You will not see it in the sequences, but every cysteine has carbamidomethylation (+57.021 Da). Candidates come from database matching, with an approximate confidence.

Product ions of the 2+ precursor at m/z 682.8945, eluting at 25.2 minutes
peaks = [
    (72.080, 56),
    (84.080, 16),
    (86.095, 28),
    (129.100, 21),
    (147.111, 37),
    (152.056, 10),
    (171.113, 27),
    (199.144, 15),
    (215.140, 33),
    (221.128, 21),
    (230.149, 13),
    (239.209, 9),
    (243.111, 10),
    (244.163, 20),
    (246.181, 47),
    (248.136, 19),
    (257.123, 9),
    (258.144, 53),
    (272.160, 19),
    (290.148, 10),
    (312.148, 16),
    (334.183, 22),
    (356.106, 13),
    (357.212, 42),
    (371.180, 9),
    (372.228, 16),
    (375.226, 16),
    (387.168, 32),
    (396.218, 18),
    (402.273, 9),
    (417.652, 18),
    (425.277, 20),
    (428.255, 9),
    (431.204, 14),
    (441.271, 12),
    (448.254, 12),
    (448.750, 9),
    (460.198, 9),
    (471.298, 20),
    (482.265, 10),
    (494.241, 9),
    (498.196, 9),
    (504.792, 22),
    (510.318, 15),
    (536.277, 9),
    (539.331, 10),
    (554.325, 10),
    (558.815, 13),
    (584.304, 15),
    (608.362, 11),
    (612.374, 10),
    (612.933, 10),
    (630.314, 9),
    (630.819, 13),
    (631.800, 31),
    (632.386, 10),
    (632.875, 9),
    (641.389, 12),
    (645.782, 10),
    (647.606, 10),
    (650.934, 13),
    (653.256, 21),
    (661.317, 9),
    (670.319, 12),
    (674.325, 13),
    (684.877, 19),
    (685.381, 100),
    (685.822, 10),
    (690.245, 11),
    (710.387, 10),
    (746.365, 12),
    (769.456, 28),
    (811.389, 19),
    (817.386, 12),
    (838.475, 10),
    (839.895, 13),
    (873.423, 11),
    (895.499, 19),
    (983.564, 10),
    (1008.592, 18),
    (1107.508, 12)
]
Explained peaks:
y1 +K	147.111
y2 +V	246.181
y4 +GV	402.273
y8	838.475
y9 +G	895.499
y9^2	448.254
y10 +L	1008.592
y10^2	504.792
y11^2 +V	554.325
y13^2 +GV	632.386
b3 +TGV	258.144
b4 +V	357.212
b10^2	482.265
y1-H2O	129.100
a3	230.149
imm. V	72.080
imm. K-NH3	84.080
imm. L/I	86.095
Candidate: TGVVLGHEGIGVVK
ID confidence: 0.99
Mods: none; Molecular formula: C61H105N17O18; Mass error: -5.8 ppm; Bonds covered: 8 of 13; Stretches of unproven order: G2-V3, H7-I10, G11-V12

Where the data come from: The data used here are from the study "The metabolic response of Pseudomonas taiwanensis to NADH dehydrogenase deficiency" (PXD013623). Source organism: Pseudomonas taiwanensis. Recorded for this sample: strain: VLB120; material: cells. Proteins were digested with trypsin. Mass spectrometer used: 6550 iFunnel Q-TOF LC/MS.